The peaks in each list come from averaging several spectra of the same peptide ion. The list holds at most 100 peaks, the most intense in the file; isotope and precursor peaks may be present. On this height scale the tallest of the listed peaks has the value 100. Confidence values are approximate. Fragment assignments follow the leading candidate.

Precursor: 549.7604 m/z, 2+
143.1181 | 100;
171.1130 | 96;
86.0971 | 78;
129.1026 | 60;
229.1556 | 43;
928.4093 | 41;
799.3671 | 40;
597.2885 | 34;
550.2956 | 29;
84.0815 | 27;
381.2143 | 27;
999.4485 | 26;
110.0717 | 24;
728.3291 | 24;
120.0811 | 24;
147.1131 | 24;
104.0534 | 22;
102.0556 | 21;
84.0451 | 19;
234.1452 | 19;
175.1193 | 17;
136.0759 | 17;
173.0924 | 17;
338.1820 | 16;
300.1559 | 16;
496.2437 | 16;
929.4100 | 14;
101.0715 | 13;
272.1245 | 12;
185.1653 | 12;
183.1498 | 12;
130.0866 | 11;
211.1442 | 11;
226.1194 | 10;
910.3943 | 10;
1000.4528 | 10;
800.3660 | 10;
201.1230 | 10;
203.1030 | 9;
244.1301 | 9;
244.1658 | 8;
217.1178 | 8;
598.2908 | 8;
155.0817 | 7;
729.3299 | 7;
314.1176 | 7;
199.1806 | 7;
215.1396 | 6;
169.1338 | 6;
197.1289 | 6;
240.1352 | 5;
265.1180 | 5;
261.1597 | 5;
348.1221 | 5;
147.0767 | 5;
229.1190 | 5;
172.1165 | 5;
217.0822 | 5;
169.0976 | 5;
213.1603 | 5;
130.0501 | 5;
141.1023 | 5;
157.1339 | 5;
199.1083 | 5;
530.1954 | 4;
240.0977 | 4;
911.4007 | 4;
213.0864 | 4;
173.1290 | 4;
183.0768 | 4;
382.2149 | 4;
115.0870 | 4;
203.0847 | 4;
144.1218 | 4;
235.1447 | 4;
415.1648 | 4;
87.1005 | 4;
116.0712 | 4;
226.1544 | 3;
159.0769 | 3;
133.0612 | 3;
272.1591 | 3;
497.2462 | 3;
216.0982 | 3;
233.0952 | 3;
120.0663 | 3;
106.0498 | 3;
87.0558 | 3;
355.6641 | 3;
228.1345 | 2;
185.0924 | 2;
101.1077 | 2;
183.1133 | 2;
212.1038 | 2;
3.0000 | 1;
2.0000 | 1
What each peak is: 147.1131: y1 +K, 234.1452: y2 +S, 381.2143: y3 +F, 496.2437: y4 +D, 597.2885: y5 +T, 728.3291: y6 +M, 799.3671: y7 +A, 928.4093: y8 +E, 999.4485: y9 +A, 171.1130: b2 +VA, 300.1559: b3 +E, 129.1026: y1-H2O, 130.0866: y1-NH3, 217.1178: y2-NH3, 355.6641: y6-H2O 2+, 910.3943: y8-H2O, 143.1181: a2, 272.1591: a3, 203.0847: internal AM, 217.0822: internal TD, 233.0952: internal MT, 272.1245: internal AEA, 348.1221: internal MTD, 84.0451: Imm-E-H2O, 84.0815: Imm-K-NH3, 101.1077: Imm-K, 102.0556: Imm-E, 104.0534: Imm-M, 120.0811: Imm-F, 144.1218: a2 iso1, 172.1165: b2 iso1, 235.1447: y2 iso1, 382.2149: y3 iso1, 497.2462: y4 iso1, 598.2908: y5 iso1, 729.3299: y6 iso1, 800.3660: y7 iso1, 911.4007: y8-H2O iso1, 929.4100: y8 iso1, 1000.4528: y9 iso1
Suggested sequence: VAEAMTDFSK
Estimated confidence: confident
Other possibilities: n/a
Mods: none | Formula: C47H75N11O17S | Explained intensity: 61% | Source protein: ATP-dependent RNA helicase DeaD (deaD, P0A9P6) | Residues whose order the peaks leave open: none

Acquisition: In terms of species, the sample is from Escherichia coli. The data were collected using HCD fragmentation.